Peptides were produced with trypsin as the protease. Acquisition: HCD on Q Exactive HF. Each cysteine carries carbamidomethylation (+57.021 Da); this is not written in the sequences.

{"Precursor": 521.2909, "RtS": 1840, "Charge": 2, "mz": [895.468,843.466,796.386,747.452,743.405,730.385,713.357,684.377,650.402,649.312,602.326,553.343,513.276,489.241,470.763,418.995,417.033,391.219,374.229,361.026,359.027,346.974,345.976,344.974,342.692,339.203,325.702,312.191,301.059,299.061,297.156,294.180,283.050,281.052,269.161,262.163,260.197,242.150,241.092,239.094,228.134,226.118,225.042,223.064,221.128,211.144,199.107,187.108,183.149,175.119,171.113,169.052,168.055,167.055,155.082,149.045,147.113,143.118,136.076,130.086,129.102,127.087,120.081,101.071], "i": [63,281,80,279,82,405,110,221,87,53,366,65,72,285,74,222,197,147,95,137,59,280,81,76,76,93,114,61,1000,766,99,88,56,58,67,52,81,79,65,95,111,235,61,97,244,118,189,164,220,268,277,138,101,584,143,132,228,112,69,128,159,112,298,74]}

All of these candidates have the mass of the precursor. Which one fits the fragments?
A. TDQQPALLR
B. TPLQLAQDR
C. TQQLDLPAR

It's B: TPLQLAQDR. Looking at matched b and y ions, we get 2 for A, 8 for B and 2 for C.

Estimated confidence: very high
Fragment ions:
ion	m/z
Imm-Q	101.071
a2	171.113
y1	175.119
b2	199.107
b3-H2O	294.180
b3	312.191
int PLQ	339.203
y8²⁺	470.763
y4	489.241
y5	602.326
y6-NH3	713.357
y6	730.385
y7	843.466